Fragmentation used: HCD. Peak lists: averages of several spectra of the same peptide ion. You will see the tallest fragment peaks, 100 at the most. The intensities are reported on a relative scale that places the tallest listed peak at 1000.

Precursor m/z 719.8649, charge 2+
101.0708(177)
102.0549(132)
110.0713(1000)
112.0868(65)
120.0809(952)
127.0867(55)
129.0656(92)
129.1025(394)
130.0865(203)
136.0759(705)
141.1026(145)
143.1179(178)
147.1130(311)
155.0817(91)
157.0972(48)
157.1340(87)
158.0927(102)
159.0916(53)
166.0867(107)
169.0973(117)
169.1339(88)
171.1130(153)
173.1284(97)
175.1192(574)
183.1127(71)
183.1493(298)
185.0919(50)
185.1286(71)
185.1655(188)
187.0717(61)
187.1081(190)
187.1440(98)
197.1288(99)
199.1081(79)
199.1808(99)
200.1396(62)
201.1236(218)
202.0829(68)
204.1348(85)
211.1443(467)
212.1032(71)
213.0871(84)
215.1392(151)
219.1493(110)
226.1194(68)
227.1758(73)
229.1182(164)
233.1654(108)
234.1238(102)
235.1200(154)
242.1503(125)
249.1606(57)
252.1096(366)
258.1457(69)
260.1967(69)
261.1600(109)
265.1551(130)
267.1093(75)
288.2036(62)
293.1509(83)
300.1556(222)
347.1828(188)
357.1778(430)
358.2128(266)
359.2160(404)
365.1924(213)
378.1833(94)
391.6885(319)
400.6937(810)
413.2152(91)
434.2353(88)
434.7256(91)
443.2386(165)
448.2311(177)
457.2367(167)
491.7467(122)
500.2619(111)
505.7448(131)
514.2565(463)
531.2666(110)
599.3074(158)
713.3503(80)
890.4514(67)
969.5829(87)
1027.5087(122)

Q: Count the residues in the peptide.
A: The peptide has 12 residues.

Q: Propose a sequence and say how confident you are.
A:
* HNLPHNSLNFVF [almost certain, 99%]

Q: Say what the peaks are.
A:
  110.0713 immonium H
  120.0809 immonium F
  166.0867 y1
  252.1096 b2
  265.1551 y2
  347.1828 b3-H2O
  357.1778 b6++
  365.1924 b3
  391.6885 b7-H2O++
  400.6937 b7++
  448.2311 b8-H2O++
  457.2367 b8++
  505.7448 b9-NH3++
  514.2565 b9++
  599.3074 b5
  713.3503 b6
  1027.5087 b9

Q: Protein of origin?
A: Fructose-bisphosphate aldolase class 2 (fbaA, P0AB71), residues 253 to 264.

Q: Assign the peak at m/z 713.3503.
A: What appears at m/z 713.3503 is b6, namely the first 6 residues (HNLPHN), charge 1+.

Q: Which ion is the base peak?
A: mz=110.0713; ion=immonium H; description=the immonium ion of histidine

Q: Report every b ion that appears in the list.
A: b2, b3, b5, b6, b7, b8 and b9.